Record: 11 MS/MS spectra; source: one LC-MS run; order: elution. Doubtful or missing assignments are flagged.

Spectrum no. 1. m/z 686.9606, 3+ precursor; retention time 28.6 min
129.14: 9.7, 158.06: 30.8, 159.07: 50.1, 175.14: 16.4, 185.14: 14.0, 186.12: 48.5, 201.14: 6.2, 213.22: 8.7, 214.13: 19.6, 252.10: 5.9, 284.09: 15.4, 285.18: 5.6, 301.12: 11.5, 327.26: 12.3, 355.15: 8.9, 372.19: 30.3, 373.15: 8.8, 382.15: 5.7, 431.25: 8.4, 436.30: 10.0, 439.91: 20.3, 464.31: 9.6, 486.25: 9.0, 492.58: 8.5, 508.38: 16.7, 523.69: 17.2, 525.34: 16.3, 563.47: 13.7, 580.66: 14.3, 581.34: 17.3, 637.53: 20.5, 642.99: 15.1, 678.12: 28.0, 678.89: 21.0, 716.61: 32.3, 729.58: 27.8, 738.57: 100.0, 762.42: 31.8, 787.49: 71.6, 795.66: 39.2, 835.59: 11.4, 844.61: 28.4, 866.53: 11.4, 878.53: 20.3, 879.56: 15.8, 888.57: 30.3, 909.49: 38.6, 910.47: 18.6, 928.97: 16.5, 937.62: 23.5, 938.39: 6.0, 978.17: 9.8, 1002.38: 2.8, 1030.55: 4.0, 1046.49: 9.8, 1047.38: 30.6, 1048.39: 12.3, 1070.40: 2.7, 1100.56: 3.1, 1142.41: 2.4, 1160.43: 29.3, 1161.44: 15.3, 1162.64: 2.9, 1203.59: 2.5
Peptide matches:
1. NAWNPSGEGTS[+79.9663]PGETYRR (85%)
Chemical formula: C83H124N27O33P
Error: +0.4 ppm
Explained intensity: 47%
Protein: HIRA-interacting protein 3 (Hirip3, Q8BLH7)
Measured neutral mass: 2057.860 Da
Fragment matches: {"175.14": "y1", "878.53": "y7", "439.91": "y7 2+", "1203.59": "y10", "787.49": "y14 2+", "844.61": "y15 2+", "563.47": "y15 3+", "937.62": "y16 2+", "186.12": "b2", "372.19": "b3", "486.25": "b4", "795.66": "y15-H3PO4 2+", "835.59": "y15-H2O 2+", "888.57": "y16-H3PO4 2+", "355.15": "b3-NH3", "158.06": "a2", "738.57": "y14-H3PO4 2+ or y13 2+", "159.07": "W immonium", "373.15": "b3 isotope"}

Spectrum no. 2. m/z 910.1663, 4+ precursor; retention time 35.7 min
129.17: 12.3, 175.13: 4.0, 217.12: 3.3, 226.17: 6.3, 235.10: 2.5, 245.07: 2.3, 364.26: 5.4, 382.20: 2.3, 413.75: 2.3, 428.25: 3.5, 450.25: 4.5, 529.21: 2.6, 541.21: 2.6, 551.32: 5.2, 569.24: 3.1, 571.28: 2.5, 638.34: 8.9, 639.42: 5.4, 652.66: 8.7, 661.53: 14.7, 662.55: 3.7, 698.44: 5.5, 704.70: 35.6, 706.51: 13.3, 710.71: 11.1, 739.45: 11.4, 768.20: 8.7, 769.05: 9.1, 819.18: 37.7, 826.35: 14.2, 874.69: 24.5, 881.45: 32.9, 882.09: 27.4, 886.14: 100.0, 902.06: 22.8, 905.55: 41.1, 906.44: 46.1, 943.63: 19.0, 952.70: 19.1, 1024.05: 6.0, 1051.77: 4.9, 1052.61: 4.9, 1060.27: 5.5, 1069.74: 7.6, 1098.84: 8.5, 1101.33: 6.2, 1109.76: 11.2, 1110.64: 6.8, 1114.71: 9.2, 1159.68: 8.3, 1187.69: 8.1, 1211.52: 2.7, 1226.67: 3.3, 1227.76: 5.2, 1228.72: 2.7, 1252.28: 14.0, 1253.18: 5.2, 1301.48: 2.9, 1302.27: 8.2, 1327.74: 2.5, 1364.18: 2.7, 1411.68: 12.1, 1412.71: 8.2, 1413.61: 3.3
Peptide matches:
1. SEQSHTEQSGIHVDLVSS[+79.9663]PKPCVQASSTSTSTSR (80%)
2. SEQSHTEQSGIHVDLVS[+79.9663]SPKPCVQASSTSTSTSR (10%)
Protein: MORC family CW-type zinc finger protein 3 (Morc3, F7BJB9)
Measured neutral mass: 3636.636 Da
Fragment matches (top candidate): {"175.13": "y1", "450.25": "y4", "638.34": "y6", "739.45": "y7", "826.35": "y8", "413.75": "y8 2+", "1211.52": "y12", "1411.68": "y14", "706.51": "y14 2+", "1109.76": "y21 2+", "1227.76": "y23 2+", "1069.74": "y30 3+", "1098.84": "y31 3+", "217.12": "b2", "569.24": "b5", "661.53": "b12 2+", "768.20": "b14 2+", "874.69": "b16 2+", "1327.74": "b24 2+", "245.07": "y2-NH3", "952.70": "b18-H3PO4 2+", "541.21": "a5", "710.71": "b13 2+ or b20-H3PO4 3+", "819.18": "y16 2+ or y23 3+", "886.14": "prec-H3PO4 4+", "1412.71": "y14 isotope"}

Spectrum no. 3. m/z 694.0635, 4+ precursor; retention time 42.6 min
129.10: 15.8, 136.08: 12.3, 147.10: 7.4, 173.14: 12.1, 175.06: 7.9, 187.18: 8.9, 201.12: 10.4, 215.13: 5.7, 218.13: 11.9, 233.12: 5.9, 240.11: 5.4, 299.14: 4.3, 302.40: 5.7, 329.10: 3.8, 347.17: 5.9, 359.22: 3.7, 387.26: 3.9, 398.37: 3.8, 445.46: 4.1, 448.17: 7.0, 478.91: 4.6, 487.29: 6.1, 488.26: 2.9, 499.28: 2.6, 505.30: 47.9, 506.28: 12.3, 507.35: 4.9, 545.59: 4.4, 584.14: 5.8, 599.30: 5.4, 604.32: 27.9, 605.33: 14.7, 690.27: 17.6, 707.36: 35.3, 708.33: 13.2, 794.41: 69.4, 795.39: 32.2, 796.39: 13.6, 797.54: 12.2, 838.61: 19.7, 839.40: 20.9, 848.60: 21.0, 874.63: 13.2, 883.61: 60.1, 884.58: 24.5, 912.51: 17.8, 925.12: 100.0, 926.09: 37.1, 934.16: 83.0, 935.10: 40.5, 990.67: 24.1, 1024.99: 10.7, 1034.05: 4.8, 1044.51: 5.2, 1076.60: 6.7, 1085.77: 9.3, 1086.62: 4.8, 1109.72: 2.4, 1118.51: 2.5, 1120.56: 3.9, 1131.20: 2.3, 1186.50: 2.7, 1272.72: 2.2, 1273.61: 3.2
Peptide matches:
1. KEESMEEDMGVRN[+0.9840]GTATLSCVGTEAK (75%)
Measured neutral mass: 2772.225 Da
Fragment matches: {"147.10": "y1", "218.13": "y2", "347.17": "y3", "448.17": "y4", "505.30": "y5", "604.32": "y6", "707.36": "y7", "794.41": "y8", "387.26": "b3", "883.61": "b16 2+", "934.16": "b17 2+", "990.67": "b18 2+", "1034.05": "b19 2+", "1085.77": "b20 2+", "129.10": "y1-H2O", "201.12": "y2-NH3", "487.29": "y5-H2O", "240.11": "b2-H2O", "874.63": "b16-H2O 2+", "925.12": "b17-H2O 2+", "1024.99": "b19-H2O 2+", "359.22": "a3", "506.28": "y5 isotope", "708.33": "y7 isotope", "795.39": "y8 isotope"}

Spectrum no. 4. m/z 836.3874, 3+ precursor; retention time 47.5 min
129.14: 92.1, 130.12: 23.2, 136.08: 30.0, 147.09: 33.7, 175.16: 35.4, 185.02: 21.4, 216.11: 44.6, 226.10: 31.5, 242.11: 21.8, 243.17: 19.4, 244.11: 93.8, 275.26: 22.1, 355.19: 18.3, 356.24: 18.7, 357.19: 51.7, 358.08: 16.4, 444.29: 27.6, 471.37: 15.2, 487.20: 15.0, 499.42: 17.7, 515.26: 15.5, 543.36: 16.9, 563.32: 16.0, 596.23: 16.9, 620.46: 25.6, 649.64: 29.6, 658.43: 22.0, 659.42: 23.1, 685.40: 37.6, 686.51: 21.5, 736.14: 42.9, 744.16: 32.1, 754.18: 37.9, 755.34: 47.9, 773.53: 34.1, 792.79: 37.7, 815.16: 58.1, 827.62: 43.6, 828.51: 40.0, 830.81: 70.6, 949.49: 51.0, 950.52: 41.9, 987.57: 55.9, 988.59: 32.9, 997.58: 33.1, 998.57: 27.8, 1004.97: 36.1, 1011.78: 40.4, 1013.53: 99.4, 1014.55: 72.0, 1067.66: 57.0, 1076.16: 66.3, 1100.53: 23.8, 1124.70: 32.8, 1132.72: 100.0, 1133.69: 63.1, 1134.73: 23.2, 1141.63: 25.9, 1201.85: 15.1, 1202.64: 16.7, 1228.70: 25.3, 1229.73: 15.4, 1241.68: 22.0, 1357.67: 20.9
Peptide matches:
1. NEIQNRLEEDQEDMN[+0.9840]ELMKK (50%)
2. NEIQNRLEEDQ[+0.9840]EDMNELMKK (25%)
3. NEIQNRLEEDQEDMNELMKK as its M+1 isotope (5%)
Measured neutral mass: 2506.140 Da
Fragment matches (top candidate): {"147.09": "y1", "275.26": "y2", "1011.78": "y16 2+", "1076.16": "y17 2+", "1132.72": "y18 2+", "244.11": "b2", "357.19": "b3", "755.34": "b6", "997.58": "b8", "499.42": "b8 2+", "1241.68": "b10", "685.40": "b11 2+", "129.14": "y1-H2O", "226.10": "b2-H2O", "216.11": "a2", "830.81": "prec-H2O 3+", "358.08": "b3 isotope"}

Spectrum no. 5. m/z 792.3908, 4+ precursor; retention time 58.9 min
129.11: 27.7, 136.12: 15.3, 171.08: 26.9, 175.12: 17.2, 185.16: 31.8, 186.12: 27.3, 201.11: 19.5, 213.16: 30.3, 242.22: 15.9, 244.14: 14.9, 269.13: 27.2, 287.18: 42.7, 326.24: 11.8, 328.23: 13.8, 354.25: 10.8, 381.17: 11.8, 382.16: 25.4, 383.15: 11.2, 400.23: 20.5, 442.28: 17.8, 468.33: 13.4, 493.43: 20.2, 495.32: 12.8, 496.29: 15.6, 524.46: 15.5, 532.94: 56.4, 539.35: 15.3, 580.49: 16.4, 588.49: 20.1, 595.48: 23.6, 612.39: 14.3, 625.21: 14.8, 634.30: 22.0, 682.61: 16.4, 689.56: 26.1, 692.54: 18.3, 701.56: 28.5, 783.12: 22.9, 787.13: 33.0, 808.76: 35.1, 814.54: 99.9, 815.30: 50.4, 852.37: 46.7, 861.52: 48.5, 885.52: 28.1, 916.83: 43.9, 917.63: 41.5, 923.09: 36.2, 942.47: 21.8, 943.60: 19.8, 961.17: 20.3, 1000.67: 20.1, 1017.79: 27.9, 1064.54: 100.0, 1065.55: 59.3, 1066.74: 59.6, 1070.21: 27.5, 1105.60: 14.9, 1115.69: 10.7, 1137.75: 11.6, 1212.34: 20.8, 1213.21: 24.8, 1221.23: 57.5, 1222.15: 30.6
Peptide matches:
1. ANTLLVLPSEKDFN[+0.9840]GSDTAQPNTHYAFSK (60%)
2. ANTLLVLPSEKDFNGSDTAQPNTHYAFSK as its M+1 isotope (5%)
Measured neutral mass: 3165.534 Da
Fragment matches (top candidate): {"381.17": "y3", "1064.54": "y9", "532.94": "y9 2+", "580.49": "y16 3+", "852.37": "y23 3+", "923.09": "y25 3+", "961.17": "y26 3+", "287.18": "b3", "400.23": "b4", "612.39": "b6", "129.11": "y1-H2O", "269.13": "b3-H2O", "382.16": "b4-H2O", "495.32": "b5-H2O", "496.29": "b5-NH3", "136.12": "Y immonium", "1065.55": "y9 isotope"}

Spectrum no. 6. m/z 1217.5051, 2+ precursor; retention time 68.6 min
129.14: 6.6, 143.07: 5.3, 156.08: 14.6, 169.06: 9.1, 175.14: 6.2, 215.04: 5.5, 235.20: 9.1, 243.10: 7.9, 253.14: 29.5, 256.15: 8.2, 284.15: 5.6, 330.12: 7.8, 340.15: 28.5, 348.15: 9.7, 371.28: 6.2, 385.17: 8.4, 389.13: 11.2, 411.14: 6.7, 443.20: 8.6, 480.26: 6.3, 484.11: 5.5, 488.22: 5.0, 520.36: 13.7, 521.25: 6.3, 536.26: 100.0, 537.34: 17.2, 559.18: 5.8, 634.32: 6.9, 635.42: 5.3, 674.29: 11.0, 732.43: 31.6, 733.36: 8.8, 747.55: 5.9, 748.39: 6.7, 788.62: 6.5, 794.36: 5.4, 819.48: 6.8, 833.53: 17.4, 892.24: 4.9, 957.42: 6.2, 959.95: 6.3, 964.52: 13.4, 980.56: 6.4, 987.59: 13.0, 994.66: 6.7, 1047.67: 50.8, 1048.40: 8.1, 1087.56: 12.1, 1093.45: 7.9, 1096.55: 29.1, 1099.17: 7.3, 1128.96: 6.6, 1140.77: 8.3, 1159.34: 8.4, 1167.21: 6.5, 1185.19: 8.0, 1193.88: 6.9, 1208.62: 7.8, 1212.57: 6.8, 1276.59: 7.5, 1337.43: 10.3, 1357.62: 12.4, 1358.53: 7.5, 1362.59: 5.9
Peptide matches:
1. LEPAS[+79.9663]ESSDTDEEMTPVPVSPH (45%)
2. LEPASES[+79.9663]SDTDEEMTPVPVSPH (35%)
3. LEPASESS[+79.9663]DTDEEMTPVPVSPH (10%)
Protein: Translation machinery-associated protein 16 (Tma16, Q9CR02)
Measured neutral mass: 2432.996 Da
Fragment matches (top candidate): {"156.08": "y1", "253.14": "y2", "536.26": "y5", "732.43": "y7", "833.53": "y8", "964.52": "y9", "1093.45": "y10", "1048.40": "y19 2+", "1096.55": "y20 2+", "243.10": "b2", "411.14": "b4", "794.36": "b7", "1212.57": "b11", "235.20": "y2-H2O", "1087.56": "y20-H2O 2+", "480.26": "b5-H3PO4", "215.04": "a2", "340.15": "y3 or b3", "1208.62": "prec-H2O 2+", "537.34": "y5 isotope", "733.36": "y7 isotope"}

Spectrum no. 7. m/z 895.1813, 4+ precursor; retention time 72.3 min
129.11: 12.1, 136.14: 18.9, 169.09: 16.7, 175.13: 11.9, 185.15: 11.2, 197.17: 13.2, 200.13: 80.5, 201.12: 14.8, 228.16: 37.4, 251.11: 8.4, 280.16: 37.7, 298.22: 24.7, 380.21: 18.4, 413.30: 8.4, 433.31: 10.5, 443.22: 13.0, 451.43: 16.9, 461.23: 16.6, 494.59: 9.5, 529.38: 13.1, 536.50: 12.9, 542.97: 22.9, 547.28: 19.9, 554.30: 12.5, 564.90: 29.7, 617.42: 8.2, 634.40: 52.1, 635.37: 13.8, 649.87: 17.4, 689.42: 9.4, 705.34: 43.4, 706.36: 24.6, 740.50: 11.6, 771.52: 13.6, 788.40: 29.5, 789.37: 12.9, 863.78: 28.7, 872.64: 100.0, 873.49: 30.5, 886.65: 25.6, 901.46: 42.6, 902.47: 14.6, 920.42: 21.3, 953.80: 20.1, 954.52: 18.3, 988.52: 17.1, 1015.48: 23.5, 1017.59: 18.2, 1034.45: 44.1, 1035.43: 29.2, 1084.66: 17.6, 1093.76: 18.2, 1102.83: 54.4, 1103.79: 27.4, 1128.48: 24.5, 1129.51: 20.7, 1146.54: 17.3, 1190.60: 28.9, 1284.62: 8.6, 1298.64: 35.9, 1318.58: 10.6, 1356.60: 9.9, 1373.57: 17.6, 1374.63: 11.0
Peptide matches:
1. NIPGFNNSGNISSAPVTYPSIGAQGVNNTASGNNSR as its M+1 isotope (85%)
Chemical formula: C149H234N48O55
Explained intensity: 54%
Protein: ATP-dependent RNA helicase DDX42 (Ddx42, Q810A7)
Measured neutral mass: 3576.696 Da (M+1 peak)
Fragment matches: {"175.13": "y1", "547.28": "y5", "634.40": "y6", "705.34": "y7", "920.42": "y9", "1034.45": "y10", "1190.60": "y12", "1318.58": "y13", "872.64": "y18 2+", "1102.83": "y22 2+", "228.16": "b2", "529.38": "b5", "901.46": "b9", "1015.48": "b10", "1128.48": "b11", "1373.57": "b14", "788.40": "y8-H2O", "1284.62": "b13-H2O", "1356.60": "b14-NH3", "200.13": "a2", "136.14": "Y immonium", "635.37": "y6 isotope", "706.36": "y7 isotope", "1035.43": "y10 isotope", "1129.51": "b11 isotope", "1374.63": "b14 isotope"}

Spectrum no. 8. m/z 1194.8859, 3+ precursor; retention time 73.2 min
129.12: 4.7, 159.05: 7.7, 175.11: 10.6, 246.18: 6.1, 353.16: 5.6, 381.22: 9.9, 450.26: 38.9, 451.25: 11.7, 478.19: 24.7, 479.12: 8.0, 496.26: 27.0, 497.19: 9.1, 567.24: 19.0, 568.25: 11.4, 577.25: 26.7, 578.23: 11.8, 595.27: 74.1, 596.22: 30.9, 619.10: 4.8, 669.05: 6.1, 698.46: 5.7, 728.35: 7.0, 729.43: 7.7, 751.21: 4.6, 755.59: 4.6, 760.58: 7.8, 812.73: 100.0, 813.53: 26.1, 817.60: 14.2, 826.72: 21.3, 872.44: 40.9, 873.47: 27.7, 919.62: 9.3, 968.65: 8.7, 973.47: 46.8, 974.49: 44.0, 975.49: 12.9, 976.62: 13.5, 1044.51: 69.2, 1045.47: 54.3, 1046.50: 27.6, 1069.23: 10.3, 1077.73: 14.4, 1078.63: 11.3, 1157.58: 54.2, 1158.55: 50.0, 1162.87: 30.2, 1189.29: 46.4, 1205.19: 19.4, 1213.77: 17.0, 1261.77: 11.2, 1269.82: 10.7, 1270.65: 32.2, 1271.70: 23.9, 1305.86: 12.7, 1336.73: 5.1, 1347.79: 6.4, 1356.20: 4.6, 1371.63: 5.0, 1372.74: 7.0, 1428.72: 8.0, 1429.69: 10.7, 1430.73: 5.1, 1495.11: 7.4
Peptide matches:
1. EGGHDVPSNKDVTSLDWNSDGTLLATGSYDGFAR as its M+1 isotope (55%)
2. EGGHDVPSNKDVTSLDWN[+0.9840]SDGTLLATGSYDGFAR (15%)
3. EGGHDVPSN[+0.9840]KDVTSLDWNSDGTLLATGSYDGFAR (10%)
Protein: F-box-like/WD repeat-containing protein TBL1X (Tbl1x, Q9QXE7)
Measured neutral mass: 3581.636 Da (M+1 peak)
Fragment matches (top candidate): {"175.11": "y1", "246.18": "y2", "450.26": "y4", "728.35": "y6", "872.44": "y8", "973.47": "y9", "1044.51": "y10", "1157.58": "y11", "1270.65": "y12", "1371.63": "y13", "1428.72": "y14", "381.22": "b4", "496.26": "b5", "595.27": "b6", "1336.73": "b13", "669.05": "b13 2+", "826.72": "b16 2+", "919.62": "b17 2+", "976.62": "b18 2+", "1077.73": "b20 2+", "1269.82": "b24 2+", "478.19": "b5-H2O", "577.25": "b6-H2O", "353.16": "a4", "567.24": "a6", "451.25": "y4 isotope", "479.12": "b5-H2O isotope", "497.19": "b5 isotope", "578.23": "b6-H2O isotope", "596.22": "b6 isotope", "873.47": "y8 isotope", "1045.47": "y10 isotope", "1158.55": "y11 isotope", "1271.70": "y12 isotope"}

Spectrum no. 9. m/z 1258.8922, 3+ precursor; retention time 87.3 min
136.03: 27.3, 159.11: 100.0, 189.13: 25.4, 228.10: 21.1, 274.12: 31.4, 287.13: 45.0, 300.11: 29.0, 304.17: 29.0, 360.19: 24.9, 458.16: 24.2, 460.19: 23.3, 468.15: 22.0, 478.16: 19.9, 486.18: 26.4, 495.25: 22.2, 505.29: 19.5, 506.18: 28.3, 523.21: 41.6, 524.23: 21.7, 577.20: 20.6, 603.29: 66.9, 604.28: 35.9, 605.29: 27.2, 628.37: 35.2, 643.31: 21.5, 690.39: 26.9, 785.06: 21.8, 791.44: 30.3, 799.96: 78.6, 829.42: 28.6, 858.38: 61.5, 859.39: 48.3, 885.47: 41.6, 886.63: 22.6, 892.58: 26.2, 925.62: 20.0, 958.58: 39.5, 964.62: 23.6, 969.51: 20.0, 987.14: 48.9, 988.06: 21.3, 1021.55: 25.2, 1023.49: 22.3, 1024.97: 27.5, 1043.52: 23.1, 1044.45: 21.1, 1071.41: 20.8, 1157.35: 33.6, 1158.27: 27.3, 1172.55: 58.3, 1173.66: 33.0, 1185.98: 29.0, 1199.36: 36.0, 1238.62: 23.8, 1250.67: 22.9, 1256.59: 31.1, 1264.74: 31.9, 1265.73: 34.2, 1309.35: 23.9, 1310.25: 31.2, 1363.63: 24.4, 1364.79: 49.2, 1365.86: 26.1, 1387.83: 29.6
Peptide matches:
1. STGNYVDFYSAARPYSELN[+0.9840]YETSHYPASPDSWV (50%)
2. STGNYVDFYSAARPYSELNYETSHYPASPDSWV as its M+1 isotope (20%)
3. STGNYVDFYSAAR[+0.9840]PYSELNYETSHYPASPDSWV (10%)
Measured neutral mass: 3773.655 Da
Fragment matches (top candidate): {"304.17": "y2", "506.18": "y4", "603.29": "y5", "690.39": "y6", "858.38": "y8", "1021.55": "y9", "1364.79": "y24 2+", "964.62": "y25 3+", "189.13": "b2", "360.19": "b4", "523.21": "b5", "1265.73": "b22 2+", "1309.35": "b23 2+", "228.10": "b3-H2O", "505.29": "b5-H2O", "1256.59": "b22-H2O 2+", "495.25": "a5", "136.03": "Y immonium", "159.11": "W immonium"}

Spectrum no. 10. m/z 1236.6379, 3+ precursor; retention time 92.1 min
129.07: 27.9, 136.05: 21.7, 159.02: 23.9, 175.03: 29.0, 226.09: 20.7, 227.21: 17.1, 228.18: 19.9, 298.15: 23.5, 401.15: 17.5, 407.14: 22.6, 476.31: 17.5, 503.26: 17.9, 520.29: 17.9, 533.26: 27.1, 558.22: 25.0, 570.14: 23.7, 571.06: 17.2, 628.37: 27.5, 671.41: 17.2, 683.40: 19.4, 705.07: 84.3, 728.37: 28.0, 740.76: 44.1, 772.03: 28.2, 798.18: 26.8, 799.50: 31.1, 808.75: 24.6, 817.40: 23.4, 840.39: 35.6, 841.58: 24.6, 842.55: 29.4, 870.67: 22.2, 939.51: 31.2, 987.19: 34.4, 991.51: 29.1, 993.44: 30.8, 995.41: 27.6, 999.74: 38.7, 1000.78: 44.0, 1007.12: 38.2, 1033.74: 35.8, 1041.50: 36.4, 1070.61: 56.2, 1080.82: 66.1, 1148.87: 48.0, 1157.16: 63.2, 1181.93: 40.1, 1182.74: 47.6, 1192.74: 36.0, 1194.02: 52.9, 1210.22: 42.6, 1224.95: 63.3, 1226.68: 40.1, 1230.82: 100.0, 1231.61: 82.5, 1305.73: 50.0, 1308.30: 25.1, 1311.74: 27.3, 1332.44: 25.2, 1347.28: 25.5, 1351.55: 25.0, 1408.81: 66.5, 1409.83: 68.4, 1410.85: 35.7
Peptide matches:
1. QDYIDYSDSGKNTLVTEAVQAPQLAAEAVNVIKR as its M+1 isotope (90%)
Chemical formula: C161H260N44O56
Explained intensity: 29%
Protein: H/ACA ribonucleoprotein complex subunit DKC1 (Dkc1, Q9ESX5)
Measured neutral mass: 3706.892 Da (M+1 peak)
Fragment matches: {"175.03": "y1", "728.37": "y6", "799.50": "y7", "999.74": "y9", "1070.61": "y10", "1311.74": "y12", "1408.81": "y13", "705.07": "y13 2+", "1194.02": "y33 3+", "407.14": "b3", "520.29": "b4", "798.18": "b6", "226.09": "b2-H2O", "503.26": "b4-NH3", "740.76": "y14 2+ or y21 3+", "136.05": "Y immonium", "1409.83": "y13 isotope"}

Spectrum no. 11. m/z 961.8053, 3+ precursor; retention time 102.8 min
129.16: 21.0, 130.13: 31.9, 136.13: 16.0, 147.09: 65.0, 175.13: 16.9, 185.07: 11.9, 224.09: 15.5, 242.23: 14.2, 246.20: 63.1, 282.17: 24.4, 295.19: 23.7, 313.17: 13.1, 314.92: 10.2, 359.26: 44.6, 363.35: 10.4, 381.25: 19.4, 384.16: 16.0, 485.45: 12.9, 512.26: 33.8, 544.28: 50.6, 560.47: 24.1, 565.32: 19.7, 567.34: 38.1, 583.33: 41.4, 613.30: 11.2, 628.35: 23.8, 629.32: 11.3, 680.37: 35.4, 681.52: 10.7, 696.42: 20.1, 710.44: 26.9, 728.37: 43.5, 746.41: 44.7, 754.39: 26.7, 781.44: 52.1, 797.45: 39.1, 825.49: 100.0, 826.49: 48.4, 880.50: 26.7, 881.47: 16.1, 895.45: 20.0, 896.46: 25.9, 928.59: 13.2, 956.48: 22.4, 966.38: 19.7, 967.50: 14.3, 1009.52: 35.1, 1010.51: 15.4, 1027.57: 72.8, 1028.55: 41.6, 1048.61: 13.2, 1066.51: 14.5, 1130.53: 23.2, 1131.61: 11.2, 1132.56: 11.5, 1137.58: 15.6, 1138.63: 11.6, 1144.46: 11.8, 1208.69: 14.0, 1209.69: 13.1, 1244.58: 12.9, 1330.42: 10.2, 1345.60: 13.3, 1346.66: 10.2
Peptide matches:
1. TTPPSVYPLAPGSAAQTNSMVT[+79.9663]LGCLVK (60%)
2. TTPPSVYPLAPGSAAQTNS[+79.9663]MVTLGCLVK (15%)
Measured neutral mass: 2882.394 Da
Fragment matches (top candidate): {"147.09": "y1", "246.20": "y2", "359.26": "y3", "1130.53": "y10", "1244.58": "y11", "1345.60": "y12", "880.50": "y17 2+", "583.33": "b6", "746.41": "b7", "956.48": "b9", "1027.57": "b10", "129.16": "y1-H2O", "130.13": "y1-NH3", "895.45": "y8-NH3", "185.07": "b2-H2O", "282.17": "b3-H2O", "565.32": "b6-H2O", "728.37": "b7-H2O", "825.49": "b8-H2O", "1009.52": "b10-H2O", "175.13": "a2", "136.13": "Y immonium", "826.49": "b8-H2O isotope", "1010.51": "b10-H2O isotope", "1028.55": "b10 isotope", "1131.61": "y10 isotope", "1346.66": "y12 isotope"}

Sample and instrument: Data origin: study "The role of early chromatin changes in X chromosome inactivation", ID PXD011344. In terms of species, the sample is from Mus musculus. Proteolysis was carried out with trypsin. Acquisition: HCD on Orbitrap Fusion. MS2 resolution: low (0.5 m/z tolerance).